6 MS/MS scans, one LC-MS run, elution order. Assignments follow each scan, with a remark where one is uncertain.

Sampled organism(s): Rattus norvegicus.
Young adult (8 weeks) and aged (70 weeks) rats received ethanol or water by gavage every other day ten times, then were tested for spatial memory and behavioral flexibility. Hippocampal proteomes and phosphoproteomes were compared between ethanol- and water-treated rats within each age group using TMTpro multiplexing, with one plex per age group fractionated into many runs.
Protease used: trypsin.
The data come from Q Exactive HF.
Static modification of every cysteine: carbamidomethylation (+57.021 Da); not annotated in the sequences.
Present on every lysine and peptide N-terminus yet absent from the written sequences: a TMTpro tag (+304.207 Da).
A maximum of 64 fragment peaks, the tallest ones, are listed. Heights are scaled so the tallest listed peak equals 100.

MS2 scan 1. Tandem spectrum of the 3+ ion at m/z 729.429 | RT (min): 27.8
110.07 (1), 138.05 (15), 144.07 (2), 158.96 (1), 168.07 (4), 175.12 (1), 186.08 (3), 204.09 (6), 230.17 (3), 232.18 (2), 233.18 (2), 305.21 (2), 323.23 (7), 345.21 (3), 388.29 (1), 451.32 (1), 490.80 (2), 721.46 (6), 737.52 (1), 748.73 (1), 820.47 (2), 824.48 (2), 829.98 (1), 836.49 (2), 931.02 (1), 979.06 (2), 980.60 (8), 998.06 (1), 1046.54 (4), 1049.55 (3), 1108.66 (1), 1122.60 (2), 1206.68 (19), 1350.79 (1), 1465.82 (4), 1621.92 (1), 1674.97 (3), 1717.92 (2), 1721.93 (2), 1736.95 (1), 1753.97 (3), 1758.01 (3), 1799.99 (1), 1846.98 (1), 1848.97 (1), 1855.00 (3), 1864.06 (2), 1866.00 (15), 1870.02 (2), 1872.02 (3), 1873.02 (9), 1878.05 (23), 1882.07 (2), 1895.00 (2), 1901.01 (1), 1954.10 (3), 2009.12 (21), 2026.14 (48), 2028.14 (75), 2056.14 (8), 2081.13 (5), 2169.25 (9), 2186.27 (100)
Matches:
* KQDGAIEN(+0.98)RNK (good)
Theoretical neutral mass: 2185.2637 Da
Source protein: Plasma membrane calcium-transporting ATPase 1 (Atp2b1, P11505)
Position in protein: 312-322
Organism: Rattus norvegicus
Order not shown by the fragments: Q2-D3, G4-A5, I6-E7
Assignments:
110.07 1 ?
138.05 15 ?
144.07 2 ?
158.96 1 ?
168.07 4 ?
175.12 1 ?
186.08 3 ?
204.09 6 ?
230.17 3 ?
232.18 2 ?
233.18 2 ?
305.21 2 cleaved tag
323.23 7 ?
345.21 3 ?
388.29 1 ?
451.32 1 y1
490.80 2 b3 2+
721.46 6 y3
737.52 1 b1
748.73 1 ?
820.47 2 ?
824.48 2 ?
829.98 1 ?
836.49 2 y4
931.02 1 ?
979.06 2 ?
980.60 8 b3
998.06 1 ?
1046.54 4 ?
1049.55 3 ?
1108.66 1 b5
1122.60 2 ?
1206.68 19 y8
1350.79 1 b7
1465.82 4 b8
1621.92 1 b9
1674.97 3 ?
1717.92 2 ?
1721.93 2 ?
1736.95 1 ?
1753.97 3 ?
1758.01 3 ?
1799.99 1 ?
1846.98 1 ?
1848.97 1 ?
1855.00 3 ?
1864.06 2 ?
1866.00 15 ?
1870.02 2 ?
1872.02 3 ?
1873.02 9 ?
1878.05 23 ?
1882.07 2 ?
1895.00 2 ?
1901.01 1 ?
1954.10 3 ?
2009.12 21 ?
2026.14 48 ?
2028.14 75 ?
2056.14 8 ?
2081.13 5 ?
2169.25 9 ?
2186.27 100 parent

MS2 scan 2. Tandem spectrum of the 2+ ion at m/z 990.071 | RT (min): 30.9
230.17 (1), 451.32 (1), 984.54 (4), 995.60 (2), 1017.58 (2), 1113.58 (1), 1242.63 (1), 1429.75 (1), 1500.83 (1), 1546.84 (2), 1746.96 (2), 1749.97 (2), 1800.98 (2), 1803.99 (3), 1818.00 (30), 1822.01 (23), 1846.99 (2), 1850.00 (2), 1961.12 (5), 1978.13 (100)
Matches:
* KEEPSNNVK with a sodium ion in place of a proton (+21.982 Da) (unlocalised) (tentative)
Assignments:
230.17 1 ?
451.32 1 y1
984.54 4 ?
995.60 2 ?
1017.58 2 b3
1113.58 1 y7
1242.63 1 y8
1429.75 1 b7
1500.83 1 ?
1546.84 2 ?
1746.96 2 ?
1749.97 2 ?
1800.98 2 ?
1803.99 3 ?
1818.00 30 ?
1822.01 23 ?
1846.99 2 ?
1850.00 2 ?
1961.12 5 ?
1978.13 100 ?

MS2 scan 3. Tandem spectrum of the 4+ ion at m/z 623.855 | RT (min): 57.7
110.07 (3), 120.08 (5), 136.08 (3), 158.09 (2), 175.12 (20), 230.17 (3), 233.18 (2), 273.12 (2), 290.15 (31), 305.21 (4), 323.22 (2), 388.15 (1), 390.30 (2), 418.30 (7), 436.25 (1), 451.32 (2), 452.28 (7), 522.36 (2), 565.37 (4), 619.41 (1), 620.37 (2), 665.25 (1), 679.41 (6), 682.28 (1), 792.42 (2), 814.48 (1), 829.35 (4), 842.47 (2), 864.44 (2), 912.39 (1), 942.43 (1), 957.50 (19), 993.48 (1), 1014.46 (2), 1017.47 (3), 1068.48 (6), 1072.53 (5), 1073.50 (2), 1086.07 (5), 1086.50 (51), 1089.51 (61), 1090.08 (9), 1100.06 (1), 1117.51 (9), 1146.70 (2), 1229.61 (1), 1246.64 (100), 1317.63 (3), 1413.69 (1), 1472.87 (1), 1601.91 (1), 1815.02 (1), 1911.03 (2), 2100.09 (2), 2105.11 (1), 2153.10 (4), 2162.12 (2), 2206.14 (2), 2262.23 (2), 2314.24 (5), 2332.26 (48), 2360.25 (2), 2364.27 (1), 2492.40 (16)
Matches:
* MLENVEVNGEKPAK with a sodium ion in place of a proton (+21.982 Da); the site is not settled (tentative)
Assignments:
110.07 3 ?
120.08 5 ?
136.08 3 ?
158.09 2 ?
175.12 20 ?
230.17 3 ?
233.18 2 ?
273.12 2 ?
290.15 31 ?
305.21 4 cleaved tag
323.22 2 ?
388.15 1 ?
390.30 2 ?
418.30 7 ?
436.25 1 b1
451.32 2 y1
452.28 7 ?
522.36 2 y2
565.37 4 ?
619.41 1 y3
620.37 2 ?
665.25 1 ?
679.41 6 ?
682.28 1 ?
792.42 2 b4
814.48 1 ?
829.35 4 ?
842.47 2 ?
864.44 2 ?
912.39 1 ?
942.43 1 ?
957.50 19 ?
993.48 1 ?
1014.46 2 ?
1017.47 3 ?
1068.48 6 ?
1072.53 5 ?
1073.50 2 ?
1086.07 5 ?
1086.50 51 ?
1089.51 61 ?
1090.08 9 ?
1100.06 1 ?
1117.51 9 ?
1146.70 2 ?
1229.61 1 ?
1246.64 100 ?
1317.63 3 ?
1413.69 1 ?
1472.87 1 y8
1601.91 1 y9
1815.02 1 y11
1911.03 2 ?
2100.09 2 ?
2105.11 1 ?
2153.10 4 ?
2162.12 2 ?
2206.14 2 ?
2262.23 2 ?
2314.24 5 ?
2332.26 48 ?
2360.25 2 ?
2364.27 1 ?
2492.40 16 parent

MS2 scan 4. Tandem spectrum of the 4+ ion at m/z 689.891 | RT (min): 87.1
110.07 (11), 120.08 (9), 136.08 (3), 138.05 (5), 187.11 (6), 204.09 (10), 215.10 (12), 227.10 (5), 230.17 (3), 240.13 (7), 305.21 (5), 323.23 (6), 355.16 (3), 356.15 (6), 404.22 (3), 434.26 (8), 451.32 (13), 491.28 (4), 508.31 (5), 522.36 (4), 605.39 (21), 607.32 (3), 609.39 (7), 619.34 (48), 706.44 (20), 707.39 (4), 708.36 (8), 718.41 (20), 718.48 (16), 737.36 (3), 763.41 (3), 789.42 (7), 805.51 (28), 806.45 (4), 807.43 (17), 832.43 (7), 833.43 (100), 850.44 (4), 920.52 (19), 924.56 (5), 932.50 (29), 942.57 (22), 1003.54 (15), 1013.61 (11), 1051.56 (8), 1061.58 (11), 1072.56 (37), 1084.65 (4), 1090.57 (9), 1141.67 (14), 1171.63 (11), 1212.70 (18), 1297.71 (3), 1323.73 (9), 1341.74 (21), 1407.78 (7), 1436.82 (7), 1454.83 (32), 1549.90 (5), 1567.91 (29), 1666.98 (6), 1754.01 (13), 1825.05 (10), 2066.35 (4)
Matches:
* EGQVDVASVLLEAGAAHSLAT(-18.01)K (good)
Theoretical neutral mass: 2755.5365 Da
Order not shown by the fragments: A20-T21
Assignments:
110.07 11 Imm-H
120.08 9 ?
136.08 3 ?
138.05 5 ?
187.11 6 SV internal
204.09 10 ?
215.10 12 VD internal
227.10 5 ?
230.17 3 ?
240.13 7 ?
305.21 5 cleaved tag
323.23 6 ?
355.16 3 ?
356.15 6 ?
404.22 3 ?
434.26 8 b1
451.32 13 y1
491.28 4 b2
508.31 5 ?
522.36 4 ?
605.39 21 y3
607.32 3 ?
609.39 7 ?
619.34 48 b3
706.44 20 ?
707.39 4 ?
708.36 8 ?
718.41 20 b4
718.48 16 y4
737.36 3 ?
763.41 3 ?
789.42 7 ?
805.51 28 y5
806.45 4 ?
807.43 17 ?
832.43 7 ?
833.43 100 b5
850.44 4 ?
920.52 19 ?
924.56 5 y6-H2O
932.50 29 b6
942.57 22 y6
1003.54 15 b7
1013.61 11 y7
1051.56 8 ?
1061.58 11 ?
1072.56 37 b8-H2O
1084.65 4 y8
1090.57 9 b8
1141.67 14 y9
1171.63 11 b9-H2O
1212.70 18 y10
1297.71 3 ?
1323.73 9 y11-H2O
1341.74 21 y11
1407.78 7 ?
1436.82 7 y12-H2O
1454.83 32 y12
1549.90 5 y13-H2O
1567.91 29 y13
1666.98 6 y14
1754.01 13 y15
1825.05 10 y16
2066.35 4 ?

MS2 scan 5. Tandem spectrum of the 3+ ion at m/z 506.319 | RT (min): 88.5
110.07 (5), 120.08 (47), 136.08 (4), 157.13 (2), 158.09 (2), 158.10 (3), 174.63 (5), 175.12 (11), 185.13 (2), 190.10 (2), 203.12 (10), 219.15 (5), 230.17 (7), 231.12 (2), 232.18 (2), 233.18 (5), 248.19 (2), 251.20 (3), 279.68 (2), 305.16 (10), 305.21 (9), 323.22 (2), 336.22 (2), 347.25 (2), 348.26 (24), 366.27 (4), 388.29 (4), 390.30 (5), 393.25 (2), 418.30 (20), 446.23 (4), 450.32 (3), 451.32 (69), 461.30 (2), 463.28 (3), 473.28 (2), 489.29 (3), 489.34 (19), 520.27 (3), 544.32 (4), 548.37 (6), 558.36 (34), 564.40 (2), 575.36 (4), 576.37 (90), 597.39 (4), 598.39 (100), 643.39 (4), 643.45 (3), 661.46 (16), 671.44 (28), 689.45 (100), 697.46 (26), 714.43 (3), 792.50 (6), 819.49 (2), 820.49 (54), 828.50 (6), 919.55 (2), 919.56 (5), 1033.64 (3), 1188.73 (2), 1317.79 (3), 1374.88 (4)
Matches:
* IASIMVFK (firm)
Theoretical neutral mass: 1515.9344 Da
Source protein: Serine/threonine-protein phosphatase 6 catalytic subunit (Ppp6c, Q64620)
Position in protein: 268-275
Organism: Rattus norvegicus
Order not shown by the fragments: none
Assignments:
110.07 5 ?
120.08 47 Imm-F
136.08 4 ?
157.13 2 ?
158.09 2 ?
158.10 3 ?
174.63 5 ?
175.12 11 ?
185.13 2 ?
190.10 2 ?
203.12 10 MV-CO internal
219.15 5 ?
230.17 7 ?
231.12 2 MV internal
232.18 2 ?
233.18 5 ?
248.19 2 ?
251.20 3 ?
279.68 2 ?
305.16 10 ?
305.21 9 cleaved tag
323.22 2 ?
336.22 2 ?
347.25 2 ?
348.26 24 ?
366.27 4 ?
388.29 4 ?
390.30 5 a1
393.25 2 ?
418.30 20 b1
446.23 4 ?
450.32 3 ?
451.32 69 y1
461.30 2 ?
463.28 3 ?
473.28 2 ?
489.29 3 ?
489.34 19 b2
520.27 3 ?
544.32 4 ?
548.37 6 a3
558.36 34 b3-H2O
564.40 2 ?
575.36 4 ?
576.37 90 b3
597.39 4 ?
598.39 100 y2
643.39 4 ?
643.45 3 ?
661.46 16 a4
671.44 28 b4-H2O
689.45 100 b4
697.46 26 y3
714.43 3 ?
792.50 6 a5
819.49 2 ?
820.49 54 b5
828.50 6 y4
919.55 2 ?
919.56 5 b6
1033.64 3 ?
1188.73 2 ?
1317.79 3 ?
1374.88 4 ?

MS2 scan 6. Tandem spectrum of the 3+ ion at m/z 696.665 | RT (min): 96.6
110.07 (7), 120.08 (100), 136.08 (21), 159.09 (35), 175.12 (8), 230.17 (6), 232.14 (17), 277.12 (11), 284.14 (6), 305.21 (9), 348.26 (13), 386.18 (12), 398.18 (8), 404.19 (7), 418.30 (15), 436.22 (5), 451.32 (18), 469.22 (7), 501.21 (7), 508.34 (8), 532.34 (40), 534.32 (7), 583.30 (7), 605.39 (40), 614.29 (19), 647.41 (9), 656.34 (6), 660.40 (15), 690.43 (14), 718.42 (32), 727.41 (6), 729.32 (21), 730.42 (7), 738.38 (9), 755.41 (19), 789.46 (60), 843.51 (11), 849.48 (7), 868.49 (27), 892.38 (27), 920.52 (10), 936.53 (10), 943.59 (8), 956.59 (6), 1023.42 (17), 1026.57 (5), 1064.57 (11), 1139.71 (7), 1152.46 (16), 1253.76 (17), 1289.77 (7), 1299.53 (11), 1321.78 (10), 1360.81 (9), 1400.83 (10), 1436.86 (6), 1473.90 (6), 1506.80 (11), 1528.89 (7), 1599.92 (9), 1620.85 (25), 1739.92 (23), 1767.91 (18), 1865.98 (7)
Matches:
* LNWAFEMYDLD(-18.01)GDGR (fair)
* LNWAFEMYDLDGD(-18.01)GR (speculative)
Assignments (top candidate):
110.07 7 ?
120.08 100 Imm-F
136.08 21 Imm-Y
159.09 35 Imm-W
175.12 8 y1
230.17 6 ?
232.14 17 y2
277.12 11 FE internal
284.14 6 ?
305.21 9 cleaved tag
348.26 13 ?
386.18 12 y4-H2O
398.18 8 ?
404.19 7 y4
418.30 15 b1
436.22 5 ?
451.32 18 ?
469.22 7 ?
501.21 7 y5
508.34 8 ?
532.34 40 b2
534.32 7 ?
583.30 7 ?
605.39 40 ?
614.29 19 y6
647.41 9 ?
656.34 6 ?
660.40 15 ?
690.43 14 a3
718.42 32 b3
727.41 6 ?
729.32 21 y7
730.42 7 ?
738.38 9 ?
755.41 19 ?
789.46 60 b4
843.51 11 ?
849.48 7 ?
868.49 27 ?
892.38 27 y8
920.52 10 ?
936.53 10 b5
943.59 8 ?
956.59 6 ?
1023.42 17 y9
1026.57 5 ?
1064.57 11 ?
1139.71 7 ?
1152.46 16 y10
1253.76 17 ?
1289.77 7 ?
1299.53 11 y11
1321.78 10 ?
1360.81 9 ?
1400.83 10 ?
1436.86 6 ?
1473.90 6 ?
1506.80 11 ?
1528.89 7 ?
1599.92 9 ?
1620.85 25 ?
1739.92 23 ?
1767.91 18 ?
1865.98 7 ?